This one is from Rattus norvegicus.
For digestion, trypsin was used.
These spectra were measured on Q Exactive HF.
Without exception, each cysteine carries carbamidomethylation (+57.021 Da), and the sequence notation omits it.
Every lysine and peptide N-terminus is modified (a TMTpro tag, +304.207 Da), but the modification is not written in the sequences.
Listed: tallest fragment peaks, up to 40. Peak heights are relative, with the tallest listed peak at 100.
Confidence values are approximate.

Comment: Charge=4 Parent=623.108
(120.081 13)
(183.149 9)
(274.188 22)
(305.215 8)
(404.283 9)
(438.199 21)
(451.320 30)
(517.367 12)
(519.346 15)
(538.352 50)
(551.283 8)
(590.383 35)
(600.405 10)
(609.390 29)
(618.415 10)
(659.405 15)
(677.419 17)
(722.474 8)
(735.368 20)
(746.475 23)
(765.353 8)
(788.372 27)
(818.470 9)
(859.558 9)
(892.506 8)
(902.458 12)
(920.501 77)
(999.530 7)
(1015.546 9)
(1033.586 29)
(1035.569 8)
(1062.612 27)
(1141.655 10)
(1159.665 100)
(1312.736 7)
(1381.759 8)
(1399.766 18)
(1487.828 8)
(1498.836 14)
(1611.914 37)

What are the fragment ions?
tag ion at 305.215, internal-PPGGE at 438.199, y1 at 451.320, b2 at 519.346, y2 at 538.352, internal-PPGGEL at 551.283, b3 at 590.383, y3 at 609.390, b4-H2O at 659.405, b4 at 677.419, y4 at 722.474, a6 at 892.506, b6 at 920.501, b7 at 1033.586, y8 at 1062.612, y9-H2O at 1141.655, y9 at 1159.665, b10-H2O at 1312.736

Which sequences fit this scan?
#1 TLASENIPSLPPGGELASK [0.99]

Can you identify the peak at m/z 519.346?
It is b2 at m/z 519.346: the first 2 residues (TL), charge 1+.

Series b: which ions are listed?
b2, b3, b4, b6 and b7.